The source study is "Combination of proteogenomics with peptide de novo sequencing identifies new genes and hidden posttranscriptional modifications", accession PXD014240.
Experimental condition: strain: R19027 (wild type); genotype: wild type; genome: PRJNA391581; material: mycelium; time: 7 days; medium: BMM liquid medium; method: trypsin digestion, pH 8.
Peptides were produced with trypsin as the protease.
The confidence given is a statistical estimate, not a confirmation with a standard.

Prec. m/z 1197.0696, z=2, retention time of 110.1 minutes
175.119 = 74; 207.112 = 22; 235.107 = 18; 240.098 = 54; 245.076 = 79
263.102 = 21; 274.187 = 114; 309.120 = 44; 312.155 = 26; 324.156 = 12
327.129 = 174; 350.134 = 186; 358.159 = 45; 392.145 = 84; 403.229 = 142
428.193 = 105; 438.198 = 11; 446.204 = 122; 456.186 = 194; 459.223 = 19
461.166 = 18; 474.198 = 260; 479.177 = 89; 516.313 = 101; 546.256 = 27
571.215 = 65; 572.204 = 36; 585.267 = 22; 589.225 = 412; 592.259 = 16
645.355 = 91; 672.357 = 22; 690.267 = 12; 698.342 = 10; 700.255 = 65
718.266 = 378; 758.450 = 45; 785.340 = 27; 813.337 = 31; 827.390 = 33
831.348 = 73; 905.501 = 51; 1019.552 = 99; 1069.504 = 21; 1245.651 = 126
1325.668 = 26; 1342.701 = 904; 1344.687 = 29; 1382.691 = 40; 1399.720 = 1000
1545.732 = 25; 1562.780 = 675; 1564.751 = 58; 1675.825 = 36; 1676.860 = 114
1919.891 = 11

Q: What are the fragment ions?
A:
| m/z | ion |
|---|---|
| 175.119 | y1 |
| 274.187 | y2 |
| 403.229 | y3 |
| 516.313 | y4 |
| 645.355 | y5 |
| 905.501 | y7 |
| 1019.552 | y8 |
| 1245.651 | y10 |
| 1342.701 | y11 |
| 1399.720 | y12 |
| 1562.780 | y13 |
| 240.098 | b2 |
| 327.129 | b3 |
| 474.198 | b4 |
| 589.225 | b5 |
| 718.266 | b6 |
| 831.348 | b7 |
| 1325.668 | y11-NH3 |
| 1382.691 | y12-NH3 |
| 309.120 | b3-H2O |
| 456.186 | b4-H2O |
| 571.215 | b5-H2O |
| 700.255 | b6-H2O |
| 813.337 | b7-H2O |
| 446.204 | a4 |
| 690.267 | a6 |
| 207.112 | internal SF-CO |
| 235.107 | internal SF |
| 245.076 | internal DE |
| 263.102 | internal FD |
| 324.156 | internal PPE |
| 350.134 | internal SFD |
| 358.159 | internal DEI |
| 392.145 | internal FDE |
| 438.198 | internal PPEN |
| 479.177 | internal SFDE |
| 585.267 | internal PPENF |

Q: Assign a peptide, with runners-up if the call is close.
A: [Gln->pyro-Glu]-QQSFDEIYGPPENFLEIEVR (prob. 99%)

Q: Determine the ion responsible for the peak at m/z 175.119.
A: That peak, m/z 175.119, is y1: the last residue (R), charge 1+.

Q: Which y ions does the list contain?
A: y1, y2, y3, y4, y5, y7, y8, y10, y11, y12 and y13.